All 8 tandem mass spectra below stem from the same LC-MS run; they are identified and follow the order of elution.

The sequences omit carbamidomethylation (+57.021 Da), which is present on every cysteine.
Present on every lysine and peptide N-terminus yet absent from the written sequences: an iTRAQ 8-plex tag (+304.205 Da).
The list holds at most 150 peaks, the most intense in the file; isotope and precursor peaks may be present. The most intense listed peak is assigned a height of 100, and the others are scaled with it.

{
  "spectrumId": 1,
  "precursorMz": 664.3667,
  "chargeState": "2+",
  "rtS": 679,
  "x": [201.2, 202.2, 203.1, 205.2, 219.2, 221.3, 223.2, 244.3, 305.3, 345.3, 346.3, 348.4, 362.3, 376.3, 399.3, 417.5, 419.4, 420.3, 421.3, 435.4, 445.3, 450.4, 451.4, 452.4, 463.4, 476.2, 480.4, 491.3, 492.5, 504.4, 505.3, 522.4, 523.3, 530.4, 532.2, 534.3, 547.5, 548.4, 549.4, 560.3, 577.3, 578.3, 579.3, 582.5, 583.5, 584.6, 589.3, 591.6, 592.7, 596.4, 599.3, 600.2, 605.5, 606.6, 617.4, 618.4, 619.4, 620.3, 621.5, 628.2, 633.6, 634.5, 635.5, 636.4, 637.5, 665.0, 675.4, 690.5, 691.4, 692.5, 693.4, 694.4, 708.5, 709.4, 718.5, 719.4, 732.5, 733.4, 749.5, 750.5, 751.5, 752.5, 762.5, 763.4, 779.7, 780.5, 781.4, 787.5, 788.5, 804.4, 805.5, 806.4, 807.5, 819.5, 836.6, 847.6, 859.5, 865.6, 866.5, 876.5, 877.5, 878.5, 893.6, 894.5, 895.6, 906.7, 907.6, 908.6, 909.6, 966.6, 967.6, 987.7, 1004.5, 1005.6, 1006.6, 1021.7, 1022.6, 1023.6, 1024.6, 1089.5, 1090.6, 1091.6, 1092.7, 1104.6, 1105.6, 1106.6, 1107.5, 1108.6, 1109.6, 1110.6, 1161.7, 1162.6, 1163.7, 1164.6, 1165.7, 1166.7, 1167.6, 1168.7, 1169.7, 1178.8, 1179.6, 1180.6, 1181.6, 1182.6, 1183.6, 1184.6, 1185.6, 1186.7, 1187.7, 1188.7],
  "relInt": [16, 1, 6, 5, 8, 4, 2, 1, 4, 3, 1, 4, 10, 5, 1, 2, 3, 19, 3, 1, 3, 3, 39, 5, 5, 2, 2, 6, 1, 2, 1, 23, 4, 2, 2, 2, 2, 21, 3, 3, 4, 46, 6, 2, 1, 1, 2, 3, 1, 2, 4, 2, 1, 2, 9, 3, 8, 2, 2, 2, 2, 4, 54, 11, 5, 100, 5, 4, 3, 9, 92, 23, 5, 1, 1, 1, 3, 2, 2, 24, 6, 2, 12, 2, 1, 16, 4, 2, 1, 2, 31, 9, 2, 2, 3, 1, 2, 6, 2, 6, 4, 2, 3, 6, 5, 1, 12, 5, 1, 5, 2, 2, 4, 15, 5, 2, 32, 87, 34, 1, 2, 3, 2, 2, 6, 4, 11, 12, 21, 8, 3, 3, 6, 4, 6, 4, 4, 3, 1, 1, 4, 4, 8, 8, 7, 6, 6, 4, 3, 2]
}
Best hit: GTDDSPK
P(correct): 99%
Close rivals: none close
Fragment assignments:
  362.3 b1
  445.3 b2-H2O
  451.4 y1
  452.4 y1 isotope
  463.4 b2
  548.4 y2
  549.4 y2 isotope
  560.3 b3-H2O
  578.3 b3
  579.3 b3 isotope
  617.4 y3-H2O
  635.5 y3
  636.4 y3 isotope
  675.4 b4-H2O
  693.4 b4
  694.4 b4 isotope
  732.5 y4-H2O
  750.5 y4
  751.5 y4 isotope
  762.5 b5-H2O
  763.4 b5-H2O isotope
  780.5 b5
  781.4 b5 isotope
  859.5 b6-H2O
  865.6 y5
  866.5 y5 isotope
  877.5 b6
  878.5 b6 isotope
  966.6 y6
  967.6 y6 isotope

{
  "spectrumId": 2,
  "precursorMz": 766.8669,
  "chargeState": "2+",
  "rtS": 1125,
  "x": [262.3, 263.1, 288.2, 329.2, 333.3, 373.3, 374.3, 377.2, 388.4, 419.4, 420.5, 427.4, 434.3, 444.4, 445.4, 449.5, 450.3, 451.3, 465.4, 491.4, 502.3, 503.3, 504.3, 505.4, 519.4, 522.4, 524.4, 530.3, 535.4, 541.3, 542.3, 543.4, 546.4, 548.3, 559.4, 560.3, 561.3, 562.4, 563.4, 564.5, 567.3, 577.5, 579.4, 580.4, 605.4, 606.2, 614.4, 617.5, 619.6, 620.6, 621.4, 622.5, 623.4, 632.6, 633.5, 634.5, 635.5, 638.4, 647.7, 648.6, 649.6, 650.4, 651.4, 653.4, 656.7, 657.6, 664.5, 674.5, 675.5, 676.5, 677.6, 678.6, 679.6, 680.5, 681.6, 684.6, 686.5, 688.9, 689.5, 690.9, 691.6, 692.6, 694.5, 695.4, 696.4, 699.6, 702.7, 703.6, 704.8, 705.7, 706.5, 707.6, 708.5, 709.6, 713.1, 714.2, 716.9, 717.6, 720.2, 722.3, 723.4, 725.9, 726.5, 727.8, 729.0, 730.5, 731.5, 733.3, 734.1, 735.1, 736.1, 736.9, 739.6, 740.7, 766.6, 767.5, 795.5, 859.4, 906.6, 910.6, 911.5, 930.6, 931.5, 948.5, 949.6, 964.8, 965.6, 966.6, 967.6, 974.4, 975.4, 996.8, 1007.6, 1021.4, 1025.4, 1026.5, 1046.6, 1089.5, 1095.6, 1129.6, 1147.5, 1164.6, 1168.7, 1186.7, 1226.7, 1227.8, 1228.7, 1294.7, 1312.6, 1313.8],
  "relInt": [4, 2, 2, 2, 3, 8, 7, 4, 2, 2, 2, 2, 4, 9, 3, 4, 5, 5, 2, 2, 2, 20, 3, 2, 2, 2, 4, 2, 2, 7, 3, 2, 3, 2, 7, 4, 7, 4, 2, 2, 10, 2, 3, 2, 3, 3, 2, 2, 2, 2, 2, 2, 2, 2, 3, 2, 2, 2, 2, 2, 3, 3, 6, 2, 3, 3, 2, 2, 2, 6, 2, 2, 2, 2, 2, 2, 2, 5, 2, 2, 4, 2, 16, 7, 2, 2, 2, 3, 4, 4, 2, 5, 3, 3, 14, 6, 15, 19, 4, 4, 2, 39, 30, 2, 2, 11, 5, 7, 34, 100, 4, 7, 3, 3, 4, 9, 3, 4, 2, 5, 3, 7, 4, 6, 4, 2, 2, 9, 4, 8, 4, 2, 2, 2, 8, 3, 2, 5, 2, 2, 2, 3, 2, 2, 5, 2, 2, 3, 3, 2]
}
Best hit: M[+15.9949]DYEDDRLR
P(correct): 90%
Close rivals: none close
Fragment assignments:
  288.2 y2
  427.4 y3-NH3
  444.4 y3
  445.4 y3 isotope
  559.4 y4
  567.3 b2
  730.5 b3
  731.5 b3 isotope
  859.4 b4
  948.5 y7-H2O
  949.6 y7-H2O isotope
  966.6 y7
  967.6 y7 isotope
  974.4 b5
  975.4 b5 isotope
  1089.5 b6

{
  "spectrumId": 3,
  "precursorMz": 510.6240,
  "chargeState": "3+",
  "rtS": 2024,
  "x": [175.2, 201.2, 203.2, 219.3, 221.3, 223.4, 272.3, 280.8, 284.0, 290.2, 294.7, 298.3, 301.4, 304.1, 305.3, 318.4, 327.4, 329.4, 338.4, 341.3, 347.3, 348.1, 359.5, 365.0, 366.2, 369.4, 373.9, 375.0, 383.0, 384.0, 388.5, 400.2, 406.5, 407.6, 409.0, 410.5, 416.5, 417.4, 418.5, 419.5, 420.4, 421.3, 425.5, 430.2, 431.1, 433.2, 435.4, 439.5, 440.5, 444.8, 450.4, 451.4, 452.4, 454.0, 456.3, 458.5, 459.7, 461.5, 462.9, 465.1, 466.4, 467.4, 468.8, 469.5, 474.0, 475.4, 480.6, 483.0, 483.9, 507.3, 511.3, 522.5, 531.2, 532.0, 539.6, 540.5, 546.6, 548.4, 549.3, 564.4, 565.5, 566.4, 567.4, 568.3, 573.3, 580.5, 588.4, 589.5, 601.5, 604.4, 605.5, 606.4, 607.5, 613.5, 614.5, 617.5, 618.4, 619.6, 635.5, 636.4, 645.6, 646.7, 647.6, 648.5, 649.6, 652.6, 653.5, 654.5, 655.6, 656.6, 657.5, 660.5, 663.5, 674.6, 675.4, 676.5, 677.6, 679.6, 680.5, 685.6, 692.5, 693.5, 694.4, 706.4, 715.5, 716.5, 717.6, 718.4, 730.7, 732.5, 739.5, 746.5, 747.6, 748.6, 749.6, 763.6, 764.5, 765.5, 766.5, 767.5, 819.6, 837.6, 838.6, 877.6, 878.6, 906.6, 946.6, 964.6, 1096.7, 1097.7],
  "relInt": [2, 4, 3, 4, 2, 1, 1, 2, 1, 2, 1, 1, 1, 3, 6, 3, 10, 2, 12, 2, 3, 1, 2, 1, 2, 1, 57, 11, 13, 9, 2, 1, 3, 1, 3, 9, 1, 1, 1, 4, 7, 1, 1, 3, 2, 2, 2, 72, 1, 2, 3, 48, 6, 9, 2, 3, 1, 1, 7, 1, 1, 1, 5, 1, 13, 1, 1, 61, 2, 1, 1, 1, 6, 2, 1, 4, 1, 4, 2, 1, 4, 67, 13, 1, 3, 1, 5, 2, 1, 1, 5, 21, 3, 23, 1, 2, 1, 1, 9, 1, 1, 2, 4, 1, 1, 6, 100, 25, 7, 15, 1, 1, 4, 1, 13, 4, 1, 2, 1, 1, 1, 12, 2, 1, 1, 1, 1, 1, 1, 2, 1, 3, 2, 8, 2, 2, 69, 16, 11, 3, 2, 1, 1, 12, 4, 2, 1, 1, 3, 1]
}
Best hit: DSVSALSDK
P(correct): 99%
Close rivals: none close
Fragment assignments:
  327.4 y3^2+
  338.4 b4-H2O^2+
  347.3 b4^2+
  373.9 b5-H2O^2+
  383.0 b5^2+
  410.5 y5-H2O^2+
  419.5 y5^2+
  420.4 b1
  421.3 b1 isotope
  439.5 b6^2+
  451.4 y1
  452.4 y1 isotope
  454.0 y6-H2O^2+
  462.9 y6^2+
  474.0 b7-H2O^2+
  483.0 b7^2+
  540.5 b8^2+
  548.4 y2-H2O
  549.3 y2-H2O isotope
  566.4 y2
  567.4 y2 isotope
  588.4 b3-H2O
  589.5 b3-H2O isotope
  606.4 b3
  607.5 b3 isotope
  635.5 y3-H2O
  636.4 y3-H2O isotope
  653.5 y3
  654.5 y3 isotope
  675.4 b4-H2O
  676.5 b4-H2O isotope
  693.5 b4
  694.4 b4 isotope
  746.5 b5-H2O
  748.6 y4-H2O
  764.5 b5
  765.5 b5 isotope
  819.6 y5-H2O
  877.6 b6
  878.6 b6 isotope

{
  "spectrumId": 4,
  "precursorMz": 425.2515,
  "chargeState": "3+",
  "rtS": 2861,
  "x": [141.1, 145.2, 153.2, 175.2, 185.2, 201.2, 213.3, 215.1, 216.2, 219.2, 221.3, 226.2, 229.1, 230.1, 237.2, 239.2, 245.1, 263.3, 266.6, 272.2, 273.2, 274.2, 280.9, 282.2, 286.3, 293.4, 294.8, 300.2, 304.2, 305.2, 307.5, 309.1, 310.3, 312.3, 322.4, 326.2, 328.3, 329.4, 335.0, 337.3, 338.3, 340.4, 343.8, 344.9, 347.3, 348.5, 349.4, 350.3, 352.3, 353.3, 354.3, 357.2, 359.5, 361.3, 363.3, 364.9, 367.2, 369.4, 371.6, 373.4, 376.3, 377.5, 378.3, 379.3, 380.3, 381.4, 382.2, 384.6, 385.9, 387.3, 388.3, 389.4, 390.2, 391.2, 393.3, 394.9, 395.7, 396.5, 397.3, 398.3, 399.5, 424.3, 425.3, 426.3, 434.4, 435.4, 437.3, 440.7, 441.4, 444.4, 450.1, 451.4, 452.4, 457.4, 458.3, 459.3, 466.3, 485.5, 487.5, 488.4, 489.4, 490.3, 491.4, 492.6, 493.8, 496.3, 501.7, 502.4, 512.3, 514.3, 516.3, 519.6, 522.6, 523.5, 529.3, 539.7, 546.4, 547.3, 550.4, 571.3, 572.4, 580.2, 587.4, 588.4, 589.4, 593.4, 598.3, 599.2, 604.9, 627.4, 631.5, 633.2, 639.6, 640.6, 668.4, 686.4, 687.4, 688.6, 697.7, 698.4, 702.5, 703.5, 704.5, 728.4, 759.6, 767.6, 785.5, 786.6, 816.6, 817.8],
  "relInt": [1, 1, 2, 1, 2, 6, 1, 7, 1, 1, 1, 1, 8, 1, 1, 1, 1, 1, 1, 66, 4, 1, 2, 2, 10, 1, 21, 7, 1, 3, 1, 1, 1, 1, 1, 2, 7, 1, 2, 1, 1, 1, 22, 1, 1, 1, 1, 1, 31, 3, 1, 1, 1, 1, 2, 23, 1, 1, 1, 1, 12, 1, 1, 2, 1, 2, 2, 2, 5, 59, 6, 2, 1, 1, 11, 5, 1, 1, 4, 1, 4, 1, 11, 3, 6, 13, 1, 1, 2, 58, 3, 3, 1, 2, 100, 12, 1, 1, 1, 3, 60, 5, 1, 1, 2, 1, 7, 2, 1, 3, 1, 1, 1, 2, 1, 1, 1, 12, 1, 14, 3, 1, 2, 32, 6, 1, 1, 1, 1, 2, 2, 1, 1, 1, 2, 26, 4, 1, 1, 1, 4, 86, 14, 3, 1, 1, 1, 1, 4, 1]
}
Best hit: ALVDLADPR
P(correct): 99%
Close rivals: none close
Fragment assignments:
  272.2 y2
  286.3 y5^2+
  294.8 b3^2+
  352.3 b4^2+
  376.3 b1
  387.3 y3
  388.3 y3 isotope
  393.3 y7^2+
  435.4 b6-H2O^2+
  444.4 b6^2+
  458.3 y4
  459.3 y4 isotope
  489.4 b2
  490.3 b2 isotope
  571.3 y5
  572.4 y5 isotope
  588.4 b3
  589.4 b3 isotope
  686.4 y6
  687.4 y6 isotope
  703.5 b4
  704.5 b4 isotope
  816.6 b5
  817.8 b5 isotope

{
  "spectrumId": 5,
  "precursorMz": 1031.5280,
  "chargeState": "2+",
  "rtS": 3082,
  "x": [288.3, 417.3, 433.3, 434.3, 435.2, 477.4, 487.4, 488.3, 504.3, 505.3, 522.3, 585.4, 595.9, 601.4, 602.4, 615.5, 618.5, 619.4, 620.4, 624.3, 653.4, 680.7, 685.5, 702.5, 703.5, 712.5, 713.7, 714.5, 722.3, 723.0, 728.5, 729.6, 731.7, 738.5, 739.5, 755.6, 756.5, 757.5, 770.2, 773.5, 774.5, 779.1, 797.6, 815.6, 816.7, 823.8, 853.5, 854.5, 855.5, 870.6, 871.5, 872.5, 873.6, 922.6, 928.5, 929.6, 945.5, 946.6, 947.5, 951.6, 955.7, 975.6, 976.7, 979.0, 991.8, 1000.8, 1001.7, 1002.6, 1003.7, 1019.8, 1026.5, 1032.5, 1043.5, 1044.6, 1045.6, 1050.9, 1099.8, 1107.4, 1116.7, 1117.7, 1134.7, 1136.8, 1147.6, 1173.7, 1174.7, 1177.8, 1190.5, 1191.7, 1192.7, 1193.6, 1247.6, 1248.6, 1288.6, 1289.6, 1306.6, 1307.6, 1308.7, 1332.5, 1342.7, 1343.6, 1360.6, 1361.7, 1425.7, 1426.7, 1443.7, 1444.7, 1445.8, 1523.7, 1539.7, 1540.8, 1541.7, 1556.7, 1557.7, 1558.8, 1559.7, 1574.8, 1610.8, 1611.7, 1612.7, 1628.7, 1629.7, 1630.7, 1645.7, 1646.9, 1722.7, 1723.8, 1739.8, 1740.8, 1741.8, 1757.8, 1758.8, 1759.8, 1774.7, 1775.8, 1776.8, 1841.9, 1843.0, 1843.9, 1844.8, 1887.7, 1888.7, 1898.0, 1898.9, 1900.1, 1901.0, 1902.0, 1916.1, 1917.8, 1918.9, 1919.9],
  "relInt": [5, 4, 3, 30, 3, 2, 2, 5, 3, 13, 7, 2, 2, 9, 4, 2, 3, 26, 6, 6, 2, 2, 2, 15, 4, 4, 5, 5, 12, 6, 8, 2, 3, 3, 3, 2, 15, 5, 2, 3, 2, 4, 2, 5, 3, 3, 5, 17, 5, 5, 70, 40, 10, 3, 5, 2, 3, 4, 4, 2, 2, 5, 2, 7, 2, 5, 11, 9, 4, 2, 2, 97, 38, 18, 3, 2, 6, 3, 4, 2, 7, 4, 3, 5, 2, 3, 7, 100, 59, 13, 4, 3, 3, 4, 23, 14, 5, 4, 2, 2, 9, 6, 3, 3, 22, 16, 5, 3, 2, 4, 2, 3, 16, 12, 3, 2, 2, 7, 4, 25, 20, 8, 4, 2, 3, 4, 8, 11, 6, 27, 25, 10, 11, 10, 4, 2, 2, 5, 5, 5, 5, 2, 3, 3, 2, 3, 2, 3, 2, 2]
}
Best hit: EANHDGDFGITLAELR
P(correct): 99%
Close rivals: none close
Fragment assignments:
  288.3 y2
  417.3 y3
  434.3 b1
  435.2 b1 isotope
  477.4 a2
  487.4 b2-H2O
  488.3 y4
  505.3 b2
  601.4 y5 or b3-H2O
  619.4 b3
  620.4 b3 isotope
  685.5 y6-NH3
  702.5 y6
  703.5 y6 isotope
  722.3 y13^2+ or b11-H2O^2+
  728.5 a4
  738.5 b4-H2O
  756.5 b4
  757.5 b4 isotope
  797.6 y7-H2O
  815.6 y7
  816.7 y7 isotope
  853.5 b5-H2O
  854.5 b5-NH3 or y8-H2O
  871.5 b5
  872.5 y8
  873.6 y8 isotope
  928.5 b6
  929.6 b6 isotope
  1001.7 y9-H2O
  1002.6 y9-H2O isotope
  1019.8 y9
  1026.5 b7-NH3
  1043.5 b7
  1044.6 b7 isotope
  1116.7 y10-H2O
  1134.7 y10
  1190.5 b8
  1191.7 y11
  1192.7 y11 isotope
  1247.6 b9
  1248.6 b9 isotope
  1289.6 y12-NH3
  1306.6 y12
  1307.6 y12 isotope
  1342.7 b10-H2O
  1343.6 b10-NH3
  1360.6 b10
  1361.7 b10 isotope
  1425.7 y13-H2O
  1443.7 y13 or b11-H2O
  1540.8 y14-NH3
  1541.7 y14-NH3 isotope
  1556.7 b12-H2O
  1557.7 y14
  1558.8 y14 isotope
  1574.8 b12
  1610.8 y15-H2O
  1628.7 y15
  1629.7 y15 isotope
  1645.7 b13
  1646.9 b13 isotope
  1757.8 b14-NH3
  1758.8 b14-NH3 isotope
  1774.7 b14
  1775.8 b14 isotope

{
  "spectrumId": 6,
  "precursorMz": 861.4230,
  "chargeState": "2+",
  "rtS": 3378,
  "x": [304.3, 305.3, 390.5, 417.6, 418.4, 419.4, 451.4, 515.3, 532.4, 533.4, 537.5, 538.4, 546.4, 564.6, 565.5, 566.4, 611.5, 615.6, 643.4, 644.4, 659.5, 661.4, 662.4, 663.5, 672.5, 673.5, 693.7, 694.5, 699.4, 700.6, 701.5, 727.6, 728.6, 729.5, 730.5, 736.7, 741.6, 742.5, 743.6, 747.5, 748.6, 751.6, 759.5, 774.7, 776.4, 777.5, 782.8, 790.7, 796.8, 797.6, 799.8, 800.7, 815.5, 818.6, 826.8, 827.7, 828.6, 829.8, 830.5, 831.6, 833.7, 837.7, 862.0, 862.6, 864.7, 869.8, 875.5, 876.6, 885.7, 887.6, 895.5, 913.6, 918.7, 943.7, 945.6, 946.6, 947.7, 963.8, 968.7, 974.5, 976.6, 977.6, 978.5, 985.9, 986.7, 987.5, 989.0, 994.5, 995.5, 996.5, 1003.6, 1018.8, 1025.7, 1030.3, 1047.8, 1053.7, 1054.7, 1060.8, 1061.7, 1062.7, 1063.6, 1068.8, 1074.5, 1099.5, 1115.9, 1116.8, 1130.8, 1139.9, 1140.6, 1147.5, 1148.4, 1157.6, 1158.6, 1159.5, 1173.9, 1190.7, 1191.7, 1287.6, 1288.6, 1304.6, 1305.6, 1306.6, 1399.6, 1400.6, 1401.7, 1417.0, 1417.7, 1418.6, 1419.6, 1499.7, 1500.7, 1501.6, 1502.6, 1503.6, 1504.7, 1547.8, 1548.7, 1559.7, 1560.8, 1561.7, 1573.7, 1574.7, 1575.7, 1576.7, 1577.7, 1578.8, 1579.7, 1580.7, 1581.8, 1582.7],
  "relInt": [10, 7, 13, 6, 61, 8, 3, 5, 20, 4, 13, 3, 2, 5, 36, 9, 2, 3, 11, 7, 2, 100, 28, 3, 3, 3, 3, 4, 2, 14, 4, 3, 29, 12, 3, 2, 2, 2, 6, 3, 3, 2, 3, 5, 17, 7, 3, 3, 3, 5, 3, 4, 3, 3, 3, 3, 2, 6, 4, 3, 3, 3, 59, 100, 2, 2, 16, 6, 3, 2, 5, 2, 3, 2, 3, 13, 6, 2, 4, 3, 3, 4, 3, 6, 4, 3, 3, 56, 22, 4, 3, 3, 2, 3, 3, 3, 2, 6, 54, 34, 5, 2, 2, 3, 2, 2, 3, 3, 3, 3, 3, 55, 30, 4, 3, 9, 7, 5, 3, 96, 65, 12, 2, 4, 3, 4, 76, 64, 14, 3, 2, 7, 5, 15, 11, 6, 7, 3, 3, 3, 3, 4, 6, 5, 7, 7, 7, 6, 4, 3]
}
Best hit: LFYFADENNER
P(correct): 99%
Close rivals: none close
Fragment assignments:
  304.3 y2
  390.5 a1
  418.4 b1 or y3
  515.3 y4-NH3
  532.4 y4
  533.4 y4 isotope
  537.5 a2
  565.5 b2
  566.4 b2 isotope
  643.4 y5-H2O
  661.4 y5
  662.4 y5 isotope
  700.6 a3
  728.6 b3
  729.5 b3 isotope
  776.4 y6
  777.5 y6 isotope
  875.5 b4
  876.6 b4 isotope
  946.6 b5
  947.7 b5 isotope
  976.6 y8-H2O
  994.5 y8
  995.5 y8 isotope
  1061.7 b6
  1062.7 b6 isotope
  1157.6 y9
  1158.6 y9 isotope
  1190.7 b7
  1191.7 b7 isotope
  1304.6 y10
  1305.6 y10 isotope
  1547.8 b10
  1548.7 b10 isotope

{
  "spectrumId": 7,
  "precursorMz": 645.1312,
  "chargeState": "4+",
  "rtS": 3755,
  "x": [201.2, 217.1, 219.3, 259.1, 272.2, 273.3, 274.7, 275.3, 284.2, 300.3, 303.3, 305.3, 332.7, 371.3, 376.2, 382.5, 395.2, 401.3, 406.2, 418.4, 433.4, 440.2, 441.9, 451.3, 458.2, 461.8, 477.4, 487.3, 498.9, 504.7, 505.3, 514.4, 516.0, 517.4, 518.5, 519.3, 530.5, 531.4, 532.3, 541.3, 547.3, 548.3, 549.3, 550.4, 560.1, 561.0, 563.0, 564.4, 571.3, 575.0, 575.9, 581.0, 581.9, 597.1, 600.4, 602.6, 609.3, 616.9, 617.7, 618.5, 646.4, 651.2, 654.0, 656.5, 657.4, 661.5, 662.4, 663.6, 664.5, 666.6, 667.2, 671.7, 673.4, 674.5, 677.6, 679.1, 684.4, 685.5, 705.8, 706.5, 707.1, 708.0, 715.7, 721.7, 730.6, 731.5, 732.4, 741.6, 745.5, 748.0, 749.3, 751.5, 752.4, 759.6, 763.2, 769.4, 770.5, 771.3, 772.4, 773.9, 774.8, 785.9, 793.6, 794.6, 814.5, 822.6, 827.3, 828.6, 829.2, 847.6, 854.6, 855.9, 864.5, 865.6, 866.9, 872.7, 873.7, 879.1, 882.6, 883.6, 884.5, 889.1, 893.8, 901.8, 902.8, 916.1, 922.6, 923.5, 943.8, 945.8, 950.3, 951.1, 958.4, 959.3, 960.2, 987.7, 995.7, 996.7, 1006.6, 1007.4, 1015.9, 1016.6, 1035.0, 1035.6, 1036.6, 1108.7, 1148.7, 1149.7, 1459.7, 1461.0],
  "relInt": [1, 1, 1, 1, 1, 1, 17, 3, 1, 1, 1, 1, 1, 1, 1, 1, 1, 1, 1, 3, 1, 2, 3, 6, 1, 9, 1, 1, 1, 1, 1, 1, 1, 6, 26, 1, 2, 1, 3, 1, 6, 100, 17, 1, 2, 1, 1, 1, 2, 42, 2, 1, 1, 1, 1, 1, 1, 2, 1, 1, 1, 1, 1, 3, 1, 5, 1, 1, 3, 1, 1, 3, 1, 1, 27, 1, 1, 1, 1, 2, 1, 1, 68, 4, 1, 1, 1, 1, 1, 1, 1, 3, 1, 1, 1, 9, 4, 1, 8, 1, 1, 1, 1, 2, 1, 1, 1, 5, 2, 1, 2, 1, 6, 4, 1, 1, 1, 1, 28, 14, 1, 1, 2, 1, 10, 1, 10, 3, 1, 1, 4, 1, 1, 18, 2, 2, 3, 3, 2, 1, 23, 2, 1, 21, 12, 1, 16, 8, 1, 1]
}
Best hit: LVM[+15.9949]EELLPTLQTDLLPK
P(correct): 99%
Close rivals: none close
Fragment assignments:
  274.7 y2^2+
  418.4 b1
  451.3 y1
  461.8 b5^2+
  517.4 b2
  518.5 b6^2+
  548.3 y2
  549.3 y2 isotope
  575.0 b7^2+
  661.5 y3
  662.4 y3 isotope
  664.5 b3
  706.5 y10-H2O^2+
  715.7 y10^2+
  828.6 y12^2+
  902.8 b13^2+
  922.6 b5
  923.5 b5 isotope
  950.3 b14-H2O^2+
  959.3 b14^2+
  1015.9 b15^2+
  1035.6 b6
  1036.6 b6 isotope
  1148.7 b7
  1149.7 b7 isotope

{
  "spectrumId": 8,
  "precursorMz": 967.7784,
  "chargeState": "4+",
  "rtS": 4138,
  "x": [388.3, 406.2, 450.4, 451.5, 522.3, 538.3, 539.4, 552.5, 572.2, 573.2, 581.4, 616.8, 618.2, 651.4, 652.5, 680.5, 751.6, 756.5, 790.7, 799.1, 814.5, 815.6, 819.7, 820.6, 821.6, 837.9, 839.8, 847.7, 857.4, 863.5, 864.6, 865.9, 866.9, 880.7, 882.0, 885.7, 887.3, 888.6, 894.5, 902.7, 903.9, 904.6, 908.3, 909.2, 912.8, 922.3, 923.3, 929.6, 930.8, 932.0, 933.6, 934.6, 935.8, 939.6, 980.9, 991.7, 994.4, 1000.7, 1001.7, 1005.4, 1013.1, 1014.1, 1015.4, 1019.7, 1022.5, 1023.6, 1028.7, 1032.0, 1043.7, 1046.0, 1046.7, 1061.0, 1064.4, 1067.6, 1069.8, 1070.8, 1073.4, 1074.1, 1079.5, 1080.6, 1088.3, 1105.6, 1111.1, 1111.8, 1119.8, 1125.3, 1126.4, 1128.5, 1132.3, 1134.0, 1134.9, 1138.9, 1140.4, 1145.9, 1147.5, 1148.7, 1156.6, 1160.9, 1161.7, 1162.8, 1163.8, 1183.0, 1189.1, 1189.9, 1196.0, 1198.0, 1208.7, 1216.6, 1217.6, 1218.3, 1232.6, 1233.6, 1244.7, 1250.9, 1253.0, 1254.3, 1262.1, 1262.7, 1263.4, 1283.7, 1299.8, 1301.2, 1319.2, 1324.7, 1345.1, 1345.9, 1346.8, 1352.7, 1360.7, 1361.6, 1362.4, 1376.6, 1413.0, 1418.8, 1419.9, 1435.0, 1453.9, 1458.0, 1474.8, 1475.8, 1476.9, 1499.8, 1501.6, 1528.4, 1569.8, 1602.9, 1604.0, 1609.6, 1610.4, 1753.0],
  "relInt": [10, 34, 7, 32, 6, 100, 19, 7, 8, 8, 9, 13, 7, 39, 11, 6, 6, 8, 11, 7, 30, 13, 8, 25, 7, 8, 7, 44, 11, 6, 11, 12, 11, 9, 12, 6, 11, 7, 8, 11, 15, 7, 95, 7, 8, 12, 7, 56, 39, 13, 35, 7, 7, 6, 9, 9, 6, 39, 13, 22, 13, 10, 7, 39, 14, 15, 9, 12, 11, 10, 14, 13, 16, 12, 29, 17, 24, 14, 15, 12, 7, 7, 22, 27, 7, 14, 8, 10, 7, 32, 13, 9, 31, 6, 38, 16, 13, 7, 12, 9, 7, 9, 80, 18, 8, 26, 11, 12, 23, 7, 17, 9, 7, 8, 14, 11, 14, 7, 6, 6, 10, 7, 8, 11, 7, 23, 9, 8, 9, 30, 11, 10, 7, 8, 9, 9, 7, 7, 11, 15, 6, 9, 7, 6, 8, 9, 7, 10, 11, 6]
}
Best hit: TPM[+15.9949]GIILDALEQQEDSINKFADYISK
P(correct): 99%
Close rivals: none close
Fragment assignments:
  406.2 b1
  451.5 y1
  538.3 y2
  539.4 y2 isotope
  651.4 y3
  652.5 y3 isotope
  790.7 y8^2+
  814.5 y4
  815.6 y4 isotope
  820.6 b5
  821.6 b5 isotope
  847.7 y9^2+
  929.6 y5
  933.6 b6
  934.6 b6 isotope
  1000.7 y6
  1001.7 y6 isotope
  1028.7 b7-H2O
  1046.7 b7
  1069.8 y13^2+
  1134.0 y14^2+
  1147.5 y7
  1148.7 y7 isotope
  1161.7 b8
  1162.8 b8 isotope
  1198.0 y15^2+
  1232.6 b9
  1233.6 b9 isotope
  1262.1 y16^2+
  1361.6 b19^2+
  1435.0 b20^2+
  1474.8 b11
  1602.9 b12
  1604.0 b12 isotope
  1609.6 b23^2+

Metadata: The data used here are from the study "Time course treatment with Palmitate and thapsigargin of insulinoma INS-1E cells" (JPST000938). organism=Rattus rattus. Conditions of this sample: material: INS-1E insulinoma cells; strain: INS-1E. The enzyme used for digestion was trypsin. MS2 spectra: CID, acquired on LTQ Orbitrap Velos. Fragment m/z values are accurate only to about 0.5.